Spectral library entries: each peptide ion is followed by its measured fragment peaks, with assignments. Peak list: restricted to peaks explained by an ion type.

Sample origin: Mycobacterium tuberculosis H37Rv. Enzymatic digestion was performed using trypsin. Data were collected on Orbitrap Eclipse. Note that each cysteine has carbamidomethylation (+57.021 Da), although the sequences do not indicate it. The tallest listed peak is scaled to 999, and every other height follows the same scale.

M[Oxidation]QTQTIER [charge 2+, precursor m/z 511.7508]
747.401=999 <y6+> / 646.354=391 <y5+> / 518.294=375 <y4+> / 276.101=239 <b2+> / 175.118=233 <y1+> /
479.752=222 <prec-CH4SO++> / 304.162=219 <y2+> / 858.433=189 <y7-NH3+> / 875.457=174 <y7+> / 259.075=167 <b2-NH3+> /
417.246=166 <y3+> / 502.747=143 <prec-H2O++> / 729.387=137 <y6-H2O+> / 212.103=112 <b2-CH4SO+> / 503.241=95 <prec-NH3++> /
365.199=52 <y6-H2O++> / 377.149=52 <b3+> / 258.090=38 <b2-H2O+>
Match confidence: 99%